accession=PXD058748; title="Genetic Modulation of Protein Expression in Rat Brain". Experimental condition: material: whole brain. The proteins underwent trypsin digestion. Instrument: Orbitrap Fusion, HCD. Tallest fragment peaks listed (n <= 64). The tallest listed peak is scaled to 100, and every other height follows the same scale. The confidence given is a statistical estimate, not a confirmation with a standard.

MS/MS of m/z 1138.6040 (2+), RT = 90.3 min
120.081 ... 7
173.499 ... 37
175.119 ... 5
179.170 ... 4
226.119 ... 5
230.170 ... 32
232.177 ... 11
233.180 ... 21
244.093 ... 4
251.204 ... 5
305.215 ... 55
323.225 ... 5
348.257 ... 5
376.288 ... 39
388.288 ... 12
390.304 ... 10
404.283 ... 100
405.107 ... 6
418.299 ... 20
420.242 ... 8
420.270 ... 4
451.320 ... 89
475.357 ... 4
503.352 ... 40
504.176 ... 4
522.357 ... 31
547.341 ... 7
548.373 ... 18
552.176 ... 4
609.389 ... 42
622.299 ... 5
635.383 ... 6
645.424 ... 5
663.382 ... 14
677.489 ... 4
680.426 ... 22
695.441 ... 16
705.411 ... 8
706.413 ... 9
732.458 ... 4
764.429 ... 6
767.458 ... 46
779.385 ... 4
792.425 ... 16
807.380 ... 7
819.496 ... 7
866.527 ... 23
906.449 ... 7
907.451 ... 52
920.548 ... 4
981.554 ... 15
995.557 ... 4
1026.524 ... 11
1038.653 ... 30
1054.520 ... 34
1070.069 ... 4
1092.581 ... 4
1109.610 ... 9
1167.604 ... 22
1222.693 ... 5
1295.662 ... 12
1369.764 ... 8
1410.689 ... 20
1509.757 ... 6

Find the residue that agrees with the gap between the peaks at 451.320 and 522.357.
The interval measures 71.037 and matches alanine (A), residue mass 71.037.

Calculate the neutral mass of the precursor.
2275.193 Da [(m/z − 1.00728) × 2].

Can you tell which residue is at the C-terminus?
Lysine (K).

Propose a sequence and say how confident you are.
(+304.21)-VVC(+57.02)EDFLQDVSASAK(+304.21), 0.99

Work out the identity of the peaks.
120.081: immonium F
244.093: int. QD
305.215: tag ion
376.288: a1
404.283: b1
405.107: int. C(+57.02)ED
451.320: y1
475.357: a2
503.352: b2
504.176: int. VC(+57.02)ED
522.357: y2
552.176: int. C(+57.02)EDF
609.389: y3
635.383: a3
663.382: b3
680.426: y4
764.429: a4
767.458: y5
792.425: b4
866.527: y6
907.451: b5
981.554: y7
1026.524: a6
1054.520: b6
1092.581: y8-NH3
1109.610: y8
1167.604: b7
1222.693: y9
1295.662: b8
1369.764: y10
1410.689: b9
1509.757: b10
Another precursor seems to contribute: (+304.21)-DSDGQVFGALASEPFK(+304.21), charge 2, m/z 1138.60; its peaks: b3 622.299, y3 695.441, b5 807.380, b6 906.449